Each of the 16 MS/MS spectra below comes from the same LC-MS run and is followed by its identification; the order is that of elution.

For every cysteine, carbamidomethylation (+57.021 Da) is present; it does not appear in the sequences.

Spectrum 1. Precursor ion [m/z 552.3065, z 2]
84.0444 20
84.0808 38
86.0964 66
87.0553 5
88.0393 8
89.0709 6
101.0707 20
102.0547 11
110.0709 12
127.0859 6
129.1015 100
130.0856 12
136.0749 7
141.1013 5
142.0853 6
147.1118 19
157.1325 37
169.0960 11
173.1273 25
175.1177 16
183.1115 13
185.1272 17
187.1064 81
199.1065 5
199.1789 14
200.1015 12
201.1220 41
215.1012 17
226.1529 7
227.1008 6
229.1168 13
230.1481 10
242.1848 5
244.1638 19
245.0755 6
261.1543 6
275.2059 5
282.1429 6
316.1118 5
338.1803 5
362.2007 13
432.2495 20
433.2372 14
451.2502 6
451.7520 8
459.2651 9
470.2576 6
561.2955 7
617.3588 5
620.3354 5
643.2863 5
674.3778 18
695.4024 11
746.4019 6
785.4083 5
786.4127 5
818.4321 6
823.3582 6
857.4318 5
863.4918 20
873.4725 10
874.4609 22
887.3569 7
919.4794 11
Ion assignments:
y1 175.1177
y5 617.3588
y6 746.4019
y7 874.4609
b2 230.1481
y7-NH3 857.4318
Imm-E-H2O 84.0444
Imm-K-NH3 84.0808
Imm-L/I 86.0964
Imm-Q 101.0707
Imm-E 102.0547
Proposed peptide: TKQEIEISR
Reliability: fairly high
Modifications: none
Species: Sparus aurata
Residues whose order the peaks leave open: T1-K2, I5-S8

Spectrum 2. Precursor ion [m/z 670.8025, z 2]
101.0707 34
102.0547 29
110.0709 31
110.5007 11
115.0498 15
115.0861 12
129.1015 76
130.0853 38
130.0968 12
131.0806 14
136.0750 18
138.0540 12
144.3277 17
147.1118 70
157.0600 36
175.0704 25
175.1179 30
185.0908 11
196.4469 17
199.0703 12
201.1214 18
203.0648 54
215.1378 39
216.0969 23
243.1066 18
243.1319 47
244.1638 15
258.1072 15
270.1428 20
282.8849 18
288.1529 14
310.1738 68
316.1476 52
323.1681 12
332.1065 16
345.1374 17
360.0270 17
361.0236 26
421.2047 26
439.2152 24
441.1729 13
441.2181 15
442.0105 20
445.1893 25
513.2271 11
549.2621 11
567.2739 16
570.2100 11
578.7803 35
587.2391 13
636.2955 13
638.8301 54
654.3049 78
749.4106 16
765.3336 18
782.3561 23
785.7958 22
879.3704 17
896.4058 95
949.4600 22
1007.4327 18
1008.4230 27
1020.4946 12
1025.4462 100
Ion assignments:
y1 147.1118
y2 310.1738
y3 439.2152
y4 567.2739
y5 654.3049
y6 782.3561
y7 896.4058
y8 1025.4462
y8++ 513.2271
b2 203.0648
b3 316.1476
b4 445.1893
y1-H2O 129.1015
y1-NH3 130.0853
y3-H2O 421.2047
y4-H2O 549.2621
y5-H2O 636.2955
y6-NH3 765.3336
y7-NH3 879.3704
y8-H2O 1007.4327
y8-NH3 1008.4230
a2 175.0704
a3 288.1529
IE-CO internal 215.1378
QS internal 216.0969
NQ internal 243.1066
IE internal 243.1319
QE internal 258.1072
SQE internal 345.1374
Imm-Q 101.0707
Imm-E 102.0547
Imm-Y 136.0750
Proposed peptide: SDIENQSQEYK
Reliability: high
Modifications: none
Species: Sparus aurata
Residues whose order the peaks leave open: S1-D2

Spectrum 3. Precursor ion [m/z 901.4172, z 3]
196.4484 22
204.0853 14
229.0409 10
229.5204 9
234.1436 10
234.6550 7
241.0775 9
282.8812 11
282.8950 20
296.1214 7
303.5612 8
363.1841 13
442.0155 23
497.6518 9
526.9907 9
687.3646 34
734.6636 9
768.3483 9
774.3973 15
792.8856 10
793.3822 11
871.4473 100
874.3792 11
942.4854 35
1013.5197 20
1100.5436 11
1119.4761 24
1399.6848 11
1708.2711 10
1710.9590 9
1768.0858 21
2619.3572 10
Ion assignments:
y2 234.1436
y3 363.1841
y6 687.3646
y7 774.3973
y8 871.4473
y9 942.4854
y10 1013.5197
y11 1100.5436
y14 1399.6848
b8 874.3792
b11 1119.4761
Proposed peptide: SKEESPSEGSTPSGQNSAAPSPQVESK
Reliability: fairly high
Modifications: none
Species: Sparus aurata
Residues whose order the peaks leave open: S1-E8, G9-T11, P12-S13, G14-N16, P22-V24, S26-K27

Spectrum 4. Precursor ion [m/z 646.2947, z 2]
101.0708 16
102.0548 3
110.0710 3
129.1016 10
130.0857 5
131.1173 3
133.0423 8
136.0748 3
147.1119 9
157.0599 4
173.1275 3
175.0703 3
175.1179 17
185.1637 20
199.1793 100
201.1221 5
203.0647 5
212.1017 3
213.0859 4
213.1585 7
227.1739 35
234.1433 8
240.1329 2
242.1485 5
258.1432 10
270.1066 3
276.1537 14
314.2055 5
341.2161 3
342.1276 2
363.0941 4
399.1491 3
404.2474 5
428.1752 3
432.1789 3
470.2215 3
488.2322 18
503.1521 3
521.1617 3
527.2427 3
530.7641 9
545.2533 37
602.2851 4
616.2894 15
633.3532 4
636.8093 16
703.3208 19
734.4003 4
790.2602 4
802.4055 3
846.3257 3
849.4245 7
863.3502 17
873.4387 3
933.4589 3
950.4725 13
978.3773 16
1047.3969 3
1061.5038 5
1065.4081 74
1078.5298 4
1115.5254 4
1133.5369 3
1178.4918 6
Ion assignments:
y1 147.1119
y2 276.1537
y4 488.2322
y5 545.2533
y6 616.2894
y7 703.3208
y8 863.3502
y8++ 432.1789
y9 978.3773
y10 1065.4081
y11 1178.4918
b2 227.1739
b3 314.2055
y1-H2O 129.1016
y1-NH3 130.0857
y2-H2O 258.1432
y4-H2O 470.2215
y5-H2O 527.2427
y8-NH3 846.3257
y10-H2O 1047.3969
a2 199.1793
LS-CO internal 173.1275
SD-CO internal 175.0703
LS internal 201.1221
SD internal 203.0647
PD internal 213.0859
GPD internal 270.1066
PDE internal 342.1276
SDC internal 363.0941
GPDE internal 399.1491
Imm-E 102.0548
Imm-C(cam) 133.0423
Proposed peptide: LLSDCSAGPDEK
Reliability: high
Modifications: only the fixed ones
Species: Sparus aurata
Residues whose order the peaks leave open: P9-D10
Likely interfering peptide: VLQTDTTQGISK, 2+, precursor 645.85. Ions: b2 213.1585, y2 234.1433, b3 341.2161, y4 404.2474, y6 633.3532, y7 734.4003, y8 849.4245, y9 950.4725, y10 1078.5298

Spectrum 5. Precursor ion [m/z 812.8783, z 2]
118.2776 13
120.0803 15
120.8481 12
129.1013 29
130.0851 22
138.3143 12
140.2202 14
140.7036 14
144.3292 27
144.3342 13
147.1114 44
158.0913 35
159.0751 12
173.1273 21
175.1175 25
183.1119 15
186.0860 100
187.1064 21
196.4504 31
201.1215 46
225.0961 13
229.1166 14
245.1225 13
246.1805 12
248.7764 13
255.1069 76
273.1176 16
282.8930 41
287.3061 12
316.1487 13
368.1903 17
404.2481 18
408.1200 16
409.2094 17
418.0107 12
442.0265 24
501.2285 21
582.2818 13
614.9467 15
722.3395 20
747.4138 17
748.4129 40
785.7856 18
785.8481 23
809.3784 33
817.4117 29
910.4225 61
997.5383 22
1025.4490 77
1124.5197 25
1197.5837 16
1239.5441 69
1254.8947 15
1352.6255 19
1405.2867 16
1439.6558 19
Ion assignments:
y1 147.1114
y2 246.1805
y4 404.2481
y7 722.3395
y8 809.3784
y9 910.4225
y10 1025.4490
y11 1124.5197
y12 1239.5441
y13 1352.6255
y14 1439.6558
b2 186.0860
b3 273.1176
b5 501.2285
y1-H2O 129.1013
y1-NH3 130.0851
b3-H2O 255.1069
b4-H2O 368.1903
b6-H2O 582.2818
a2 158.0913
a3 245.1225
AS internal 159.0751
SL-CO internal 173.1273
SL-H2O internal 183.1119
SL internal 201.1215
LD internal 229.1166
SLD internal 316.1487
Proposed peptide: NASLDVDTSGTCSAVK
Reliability: high
Modifications: only the fixed ones
Species: Sparus aurata
Residues whose order the peaks leave open: N1-A2, G10-C12, S13-A14

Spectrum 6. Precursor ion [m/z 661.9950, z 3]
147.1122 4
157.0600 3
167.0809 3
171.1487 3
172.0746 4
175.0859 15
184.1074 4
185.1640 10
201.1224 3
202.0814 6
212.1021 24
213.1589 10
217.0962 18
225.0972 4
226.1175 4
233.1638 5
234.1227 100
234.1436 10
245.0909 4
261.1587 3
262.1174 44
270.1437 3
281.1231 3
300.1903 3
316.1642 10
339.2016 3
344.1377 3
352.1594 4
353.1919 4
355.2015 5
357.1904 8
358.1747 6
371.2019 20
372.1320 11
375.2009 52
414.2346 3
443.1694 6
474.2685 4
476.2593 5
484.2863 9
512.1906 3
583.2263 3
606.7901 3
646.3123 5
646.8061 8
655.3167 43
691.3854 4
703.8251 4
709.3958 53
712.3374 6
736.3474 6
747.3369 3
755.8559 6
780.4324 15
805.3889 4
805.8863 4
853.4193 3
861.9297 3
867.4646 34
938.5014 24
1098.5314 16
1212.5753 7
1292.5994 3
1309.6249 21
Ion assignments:
y1 147.1122
y2 234.1436
y3 371.2019
y4 484.2863
y6 709.3958
y6++ 355.2015
y7 780.4324
y8 867.4646
y9 938.5014
y10 1098.5314
y11 1212.5753
y11++ 606.7901
y12 1309.6249
y12++ 655.3167
y13++ 712.3374
y14++ 755.8559
y15++ 805.3889
y16++ 861.9297
b2 262.1174
b3 375.2009
b4 474.2685
y3-H2O 353.1919
y6-H2O 691.3854
y12-NH3 1292.5994
y12-H2O++ 646.3123
y12-NH3++ 646.8061
y13-NH3++ 703.8251
y14-NH3++ 747.3369
y16-NH3++ 853.4193
b2-NH3 245.0909
b3-H2O 357.1904
b3-NH3 358.1747
a2 234.1227
NP-CO internal 184.1074
LV-CO internal 185.1640
SN internal 202.0814
NP internal 212.1021
LV internal 213.1589
HS internal 225.0972
PQ internal 226.1175
FL-CO internal 233.1638
FL internal 261.1587
LVS internal 300.1903
PQL internal 339.2016
PNC internal 372.1320
LVSN internal 414.2346
PNCA internal 443.1694
PQLH internal 476.2593
y15++ 13C 805.8863
Proposed peptide: NFLVSNPNCASAPQLHSK
Reliability: high
Modifications: only the fixed ones
Species: Sparus aurata
Residues whose order the peaks leave open: N1-F2, P13-Q14

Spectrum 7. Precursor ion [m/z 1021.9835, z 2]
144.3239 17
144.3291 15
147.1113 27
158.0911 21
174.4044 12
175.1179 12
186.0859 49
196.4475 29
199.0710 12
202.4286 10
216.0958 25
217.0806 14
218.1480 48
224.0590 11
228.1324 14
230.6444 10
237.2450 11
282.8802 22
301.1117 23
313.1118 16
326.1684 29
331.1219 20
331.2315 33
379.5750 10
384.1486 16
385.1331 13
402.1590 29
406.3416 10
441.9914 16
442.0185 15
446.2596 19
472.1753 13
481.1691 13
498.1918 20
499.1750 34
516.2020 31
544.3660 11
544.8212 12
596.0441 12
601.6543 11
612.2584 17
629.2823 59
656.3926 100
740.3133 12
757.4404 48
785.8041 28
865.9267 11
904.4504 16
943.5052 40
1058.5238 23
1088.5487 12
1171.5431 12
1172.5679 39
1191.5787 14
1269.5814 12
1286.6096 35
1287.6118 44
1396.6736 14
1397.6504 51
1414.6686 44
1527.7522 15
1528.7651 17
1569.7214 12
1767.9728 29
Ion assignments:
y1 147.1113
y2 218.1480
y3 331.2315
y4 446.2596
y6 656.3926
y7 757.4404
y9 943.5052
y10 1058.5238
y11 1172.5679
y12 1286.6096
y13 1414.6686
y14 1527.7522
b2 186.0859
b3 301.1117
b4 402.1590
b5 516.2020
b6 629.2823
y12-NH3 1269.5814
y13-NH3 1397.6504
b4-H2O 384.1486
b4-NH3 385.1331
b5-H2O 498.1918
b5-NH3 499.1750
b6-NH3 612.2584
b7-NH3 740.3133
a2 158.0911
DT-H2O internal 199.0710
TN internal 216.0958
DT internal 217.0806
NI internal 228.1324
DTN-H2O internal 313.1118
PLD internal 326.1684
DTN internal 331.1219
QNND internal 472.1753
y12 13C 1287.6118
y14 13C 1528.7651
Proposed peptide: NADTNIQNNDGETPLDIAK
Reliability: high
Modifications: none
Species: Sparus aurata
Residues whose order the peaks leave open: N1-A2, G11-E12, P14-L15

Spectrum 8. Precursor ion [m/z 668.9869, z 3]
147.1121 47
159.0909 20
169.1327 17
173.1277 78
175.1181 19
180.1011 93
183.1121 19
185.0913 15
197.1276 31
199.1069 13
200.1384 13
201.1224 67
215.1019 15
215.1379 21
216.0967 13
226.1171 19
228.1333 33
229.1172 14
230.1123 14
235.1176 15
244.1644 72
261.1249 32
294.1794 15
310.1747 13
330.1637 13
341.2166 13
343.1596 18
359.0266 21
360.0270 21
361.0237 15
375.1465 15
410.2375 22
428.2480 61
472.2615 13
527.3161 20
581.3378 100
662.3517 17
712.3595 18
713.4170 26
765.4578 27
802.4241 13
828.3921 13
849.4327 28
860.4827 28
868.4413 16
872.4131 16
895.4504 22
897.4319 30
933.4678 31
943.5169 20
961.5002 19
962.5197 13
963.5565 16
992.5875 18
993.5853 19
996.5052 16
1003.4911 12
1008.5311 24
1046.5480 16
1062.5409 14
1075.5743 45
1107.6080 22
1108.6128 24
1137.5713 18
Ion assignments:
y1 147.1121
y2 244.1644
y7 802.4241
y8 933.4678
y9 1046.5480
b2 215.1019
b3 343.1596
Proposed peptide: [+42.0106]-ATQDGSEEVIMETEAKPK
Reliability: fairly high
Modifications: acetylation on the N-terminus
Species: Sparus aurata
Residues whose order the peaks leave open: A1-T2, D4-V9, E12-K16
Likely interfering peptide: IM[+15.9949]NTFSVVPSPK, 2+, precursor 668.35. Ions: b2 261.1249, y4 428.2480, y5 527.3161, y7 713.4170, y8 860.4827, y10 1075.5743

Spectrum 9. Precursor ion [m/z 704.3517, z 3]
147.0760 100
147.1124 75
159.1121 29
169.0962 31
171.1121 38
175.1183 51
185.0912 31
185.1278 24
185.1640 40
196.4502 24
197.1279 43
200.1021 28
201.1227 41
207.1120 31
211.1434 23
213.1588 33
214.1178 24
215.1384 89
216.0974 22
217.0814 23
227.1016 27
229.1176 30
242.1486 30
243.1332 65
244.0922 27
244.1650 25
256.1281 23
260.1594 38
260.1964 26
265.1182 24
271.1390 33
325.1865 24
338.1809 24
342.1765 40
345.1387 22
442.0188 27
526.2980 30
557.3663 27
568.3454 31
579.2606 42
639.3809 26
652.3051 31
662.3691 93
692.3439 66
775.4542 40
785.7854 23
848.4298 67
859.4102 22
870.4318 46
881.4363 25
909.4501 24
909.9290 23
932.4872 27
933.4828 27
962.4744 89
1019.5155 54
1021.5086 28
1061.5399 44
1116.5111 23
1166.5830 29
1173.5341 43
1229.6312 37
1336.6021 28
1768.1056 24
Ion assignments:
y1 147.1124
y2 260.1964
y6 662.3691
y7 775.4542
b2 213.1588
b10 1116.5111
b11 1173.5341
b12 1336.6021
a2 185.1640
Proposed peptide: IVDRIDSDSDGYITTAELK
Reliability: fairly high
Modifications: none
Species: Sparus aurata
Residues whose order the peaks leave open: I1-V2, D3-D10, T14-E17

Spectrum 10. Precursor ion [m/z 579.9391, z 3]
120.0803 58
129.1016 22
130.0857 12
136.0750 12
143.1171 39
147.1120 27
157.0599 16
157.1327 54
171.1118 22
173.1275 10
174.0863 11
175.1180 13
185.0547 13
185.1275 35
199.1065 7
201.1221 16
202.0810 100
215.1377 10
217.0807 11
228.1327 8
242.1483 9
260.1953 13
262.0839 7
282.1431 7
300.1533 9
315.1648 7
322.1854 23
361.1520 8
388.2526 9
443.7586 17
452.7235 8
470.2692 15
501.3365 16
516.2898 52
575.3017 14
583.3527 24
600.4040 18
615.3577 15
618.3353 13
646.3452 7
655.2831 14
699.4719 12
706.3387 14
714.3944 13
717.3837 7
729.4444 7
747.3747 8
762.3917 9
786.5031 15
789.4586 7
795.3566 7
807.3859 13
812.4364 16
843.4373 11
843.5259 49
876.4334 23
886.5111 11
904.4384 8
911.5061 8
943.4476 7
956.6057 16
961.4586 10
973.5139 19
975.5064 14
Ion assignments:
y1 147.1120
y5 575.3017
y6 706.3387
y7 807.3859
y8 904.4384
y8++ 452.7235
y9 961.4586
b2 171.1118
y1-H2O 129.1016
y1-NH3 130.0857
y9-H2O 943.4476
a2 143.1171
ADL internal 300.1533
Imm-F 120.0803
Proposed peptide: AVNSEEFGPTMADLEK
Reliability: fairly high
Modifications: none
Species: Sparus aurata
Residues whose order the peaks leave open: A1-V2, N3-F7, A12-E15

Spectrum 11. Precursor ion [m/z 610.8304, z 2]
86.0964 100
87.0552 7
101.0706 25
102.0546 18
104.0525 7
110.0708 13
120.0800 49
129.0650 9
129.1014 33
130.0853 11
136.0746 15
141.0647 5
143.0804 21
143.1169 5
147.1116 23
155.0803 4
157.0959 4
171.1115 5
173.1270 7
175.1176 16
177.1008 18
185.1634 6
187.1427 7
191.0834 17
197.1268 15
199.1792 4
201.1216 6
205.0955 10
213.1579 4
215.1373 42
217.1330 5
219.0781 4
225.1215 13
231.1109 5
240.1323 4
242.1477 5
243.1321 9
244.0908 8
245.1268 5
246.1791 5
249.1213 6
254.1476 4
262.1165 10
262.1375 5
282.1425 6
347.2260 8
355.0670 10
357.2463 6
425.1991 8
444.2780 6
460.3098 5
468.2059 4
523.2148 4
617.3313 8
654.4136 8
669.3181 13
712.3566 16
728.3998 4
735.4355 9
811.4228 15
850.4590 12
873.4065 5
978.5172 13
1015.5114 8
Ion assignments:
y1 147.1116
y2 246.1791
y3 347.2260
y4 460.3098
y6 735.4355
y7 850.4590
y9 978.5172
b2 243.1321
y1-H2O 129.1014
y1-NH3 130.0853
b2-H2O 225.1215
b3-H2O 282.1425
b5-H2O 468.2059
a1 102.0546
a2 215.1373
GA internal 129.0650
LG-CO internal 143.1169
LG internal 171.1115
TV-CO internal 173.1270
TV internal 201.1216
QL internal 242.1477
GAD internal 244.0908
Imm-L/I 86.0964
Imm-Q 101.0706
Imm-F 120.0800
Proposed peptide: ELGADFQLTVK
Reliability: high
Modifications: none
Species: Sparus aurata
Residues whose order the peaks leave open: E1-L2, G3-A4, F6-Q7

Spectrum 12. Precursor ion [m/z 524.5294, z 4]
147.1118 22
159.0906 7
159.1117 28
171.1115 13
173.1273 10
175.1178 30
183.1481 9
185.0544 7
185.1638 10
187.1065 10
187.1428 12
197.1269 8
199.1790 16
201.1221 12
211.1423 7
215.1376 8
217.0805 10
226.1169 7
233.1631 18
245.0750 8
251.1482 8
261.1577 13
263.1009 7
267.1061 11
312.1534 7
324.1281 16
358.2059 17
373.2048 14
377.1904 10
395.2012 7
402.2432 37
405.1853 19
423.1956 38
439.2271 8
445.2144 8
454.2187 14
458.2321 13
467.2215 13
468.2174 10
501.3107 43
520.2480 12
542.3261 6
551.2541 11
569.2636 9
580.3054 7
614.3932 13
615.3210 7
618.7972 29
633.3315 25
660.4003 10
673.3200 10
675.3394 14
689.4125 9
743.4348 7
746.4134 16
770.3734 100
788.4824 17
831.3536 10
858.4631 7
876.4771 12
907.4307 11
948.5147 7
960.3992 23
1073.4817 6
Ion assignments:
y1 175.1178
y4 458.2321
y6 673.3200
y7 770.3734
y8 907.4307
y8++ 454.2187
y11++ 618.7972
y12++ 675.3394
b2 267.1061
b3 324.1281
b4 423.1956
b5 520.2480
b6 633.3315
b7 746.4134
y5-NH3 569.2636
y8-H2O++ 445.2144
b4-H2O 405.1853
b6-H2O 615.3210
a4 395.2012
IS-CO internal 173.1273
PI-CO internal 183.1481
VP internal 197.1269
IS internal 201.1221
PI internal 211.1423
SE internal 217.0805
QP internal 226.1169
IH internal 251.1482
SEIH internal 467.2215
Proposed peptide: EHGVPILISEIHPSQPADR
Reliability: high
Modifications: none
Species: Sparus aurata
Residues whose order the peaks leave open: E1-H2, S9-I11, S14-Q15, P16-D18

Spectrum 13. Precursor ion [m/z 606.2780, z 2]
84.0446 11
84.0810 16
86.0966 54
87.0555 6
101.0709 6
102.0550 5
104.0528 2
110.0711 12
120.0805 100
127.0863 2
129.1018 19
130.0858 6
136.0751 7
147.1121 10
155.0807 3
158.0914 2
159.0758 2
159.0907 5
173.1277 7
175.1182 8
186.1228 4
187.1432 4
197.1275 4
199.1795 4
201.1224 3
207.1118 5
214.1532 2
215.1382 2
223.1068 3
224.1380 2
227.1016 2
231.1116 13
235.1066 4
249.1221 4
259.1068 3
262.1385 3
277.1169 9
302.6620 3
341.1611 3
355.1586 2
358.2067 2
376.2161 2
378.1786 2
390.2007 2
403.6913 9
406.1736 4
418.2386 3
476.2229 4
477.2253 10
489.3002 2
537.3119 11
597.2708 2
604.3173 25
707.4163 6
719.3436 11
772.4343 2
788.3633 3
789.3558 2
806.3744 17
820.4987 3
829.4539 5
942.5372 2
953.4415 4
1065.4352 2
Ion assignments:
y1 147.1121
y2 262.1385
y3 418.2386
y4 604.3173
y4++ 302.6620
y5 719.3436
y6 806.3744
y6++ 403.6913
y7 953.4415
y7++ 477.2253
b2 259.1068
b3 406.1736
b8 1065.4352
y1-H2O 129.1018
y1-NH3 130.0858
y6-H2O 788.3633
y6-NH3 789.3558
a1 84.0446
a2 231.1116
a3 378.1786
parent-H2O++ 597.2708
FS-CO internal 207.1118
FS internal 235.1066
Imm-K-NH3 84.0810
Imm-Q 101.0709
Imm-F 120.0805
Imm-W 159.0907
Proposed peptide: [-17.0265]-QFFSDWRDK
Reliability: high
Modifications: cyclisation to pyroglutamate on the N-terminus
Species: Sparus aurata
Residues whose order the peaks leave open: Q1-F2

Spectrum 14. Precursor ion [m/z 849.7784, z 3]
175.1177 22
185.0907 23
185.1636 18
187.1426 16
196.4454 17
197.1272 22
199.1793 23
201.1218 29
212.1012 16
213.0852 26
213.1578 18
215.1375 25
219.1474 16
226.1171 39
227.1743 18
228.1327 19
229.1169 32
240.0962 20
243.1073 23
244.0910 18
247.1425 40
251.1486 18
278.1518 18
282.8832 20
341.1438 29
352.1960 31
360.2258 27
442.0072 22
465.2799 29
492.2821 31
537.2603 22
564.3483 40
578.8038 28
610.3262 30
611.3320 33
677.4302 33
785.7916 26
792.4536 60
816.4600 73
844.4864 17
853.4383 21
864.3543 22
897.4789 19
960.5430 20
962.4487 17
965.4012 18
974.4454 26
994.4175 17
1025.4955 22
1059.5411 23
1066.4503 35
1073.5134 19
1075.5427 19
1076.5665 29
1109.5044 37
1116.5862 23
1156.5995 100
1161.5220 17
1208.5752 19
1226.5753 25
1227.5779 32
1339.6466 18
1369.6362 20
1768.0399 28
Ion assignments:
y2 278.1518
y4 492.2821
y7 816.4600
y9 1059.5411
y10 1156.5995
y10++ 578.8038
b2 215.1375
b3 352.1960
b4 465.2799
b5 564.3483
b6 677.4302
b7 792.4536
b9 960.5430
b2-H2O 197.1272
a2 187.1426
QPD internal 341.1438
Proposed peptide: TLHLVIDPASSEQPDQPQVTLMK
Reliability: high
Modifications: none
Species: Sparus aurata
Residues whose order the peaks leave open: T1-L2, P8-A9, S10-Q13, D15-Q16, P17-V19, T20-L21, M22-K23

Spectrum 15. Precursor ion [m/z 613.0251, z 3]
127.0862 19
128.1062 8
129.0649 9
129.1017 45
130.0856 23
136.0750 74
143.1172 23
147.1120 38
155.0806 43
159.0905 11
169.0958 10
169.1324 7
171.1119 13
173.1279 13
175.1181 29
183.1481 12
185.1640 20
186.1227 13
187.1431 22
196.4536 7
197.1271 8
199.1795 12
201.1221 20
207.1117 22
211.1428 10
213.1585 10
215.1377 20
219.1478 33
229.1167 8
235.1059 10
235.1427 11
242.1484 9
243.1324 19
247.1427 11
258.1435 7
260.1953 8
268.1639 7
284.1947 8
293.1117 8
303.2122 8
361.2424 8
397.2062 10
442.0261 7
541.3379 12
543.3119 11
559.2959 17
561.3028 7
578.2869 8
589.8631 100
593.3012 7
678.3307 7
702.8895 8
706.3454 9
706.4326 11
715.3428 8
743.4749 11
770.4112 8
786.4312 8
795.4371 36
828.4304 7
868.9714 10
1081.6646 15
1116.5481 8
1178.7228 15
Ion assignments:
y1 175.1181
y2 303.2122
y6 743.4749
y10 1081.6646
y10++ 541.3379
y11 1178.7228
y11++ 589.8631
b2 155.0806
b3 268.1639
b4 397.2062
a2 127.0862
AAV internal 242.1484
Imm-Y 136.0750
Proposed peptide: GPLEYVPPAAVEVVLKR
Reliability: high
Modifications: none
Species: Sparus aurata
Residues whose order the peaks leave open: G1-P2, Y5-V6, P8-V11, E12-L15

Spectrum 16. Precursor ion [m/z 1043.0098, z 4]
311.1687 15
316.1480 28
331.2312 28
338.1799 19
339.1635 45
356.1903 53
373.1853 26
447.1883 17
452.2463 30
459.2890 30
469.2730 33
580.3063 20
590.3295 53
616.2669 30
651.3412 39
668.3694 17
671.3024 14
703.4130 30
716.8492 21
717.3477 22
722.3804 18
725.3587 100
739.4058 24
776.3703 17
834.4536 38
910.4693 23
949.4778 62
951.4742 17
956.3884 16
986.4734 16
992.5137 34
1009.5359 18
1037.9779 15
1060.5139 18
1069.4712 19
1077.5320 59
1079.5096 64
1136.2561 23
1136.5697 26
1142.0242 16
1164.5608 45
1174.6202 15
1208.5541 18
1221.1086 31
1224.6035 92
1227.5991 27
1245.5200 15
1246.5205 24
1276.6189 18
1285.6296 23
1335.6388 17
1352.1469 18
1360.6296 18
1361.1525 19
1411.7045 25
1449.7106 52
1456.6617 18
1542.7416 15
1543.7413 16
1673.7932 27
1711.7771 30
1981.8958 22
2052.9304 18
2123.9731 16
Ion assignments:
y3 331.2312
y4 459.2890
y5 590.3295
y6 703.4130
y7 834.4536
y8 949.4778
y9 1077.5320
y10 1224.6035
y12 1449.7106
y12++ 725.3587
b3 356.1903
b4 469.2730
b6 668.3694
b7 739.4058
b9 910.4693
b10 1009.5359
y9-NH3 1060.5139
y12-NH3++ 716.8492
b3-H2O 338.1799
b3-NH3 339.1635
b4-NH3 452.2463
b5-NH3 580.3063
b6-NH3 651.3412
b7-NH3 722.3804
b10-NH3 992.5137
b27-NH3++ 1352.1469
PQF internal 373.1853
PQFQD internal 616.2669
y12-NH3++ 13C 717.3477
Proposed peptide: QNLLQAAGNVGQASGELLSHIGETDTDPQFQDMLMQLAK
Reliability: fairly high
Modifications: none
Species: Sparus aurata
Residues whose order the peaks leave open: Q1-L3, Q5-A6, G8-N9, G11-D27, P28-Q29, L37-K39

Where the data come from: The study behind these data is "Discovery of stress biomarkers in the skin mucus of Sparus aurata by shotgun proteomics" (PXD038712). Species: Sparus aurata. Recorded for this sample: material: skin mucus; treatment: hypoxia. enzyme=trypsin. Analysis was carried out on Q Exactive.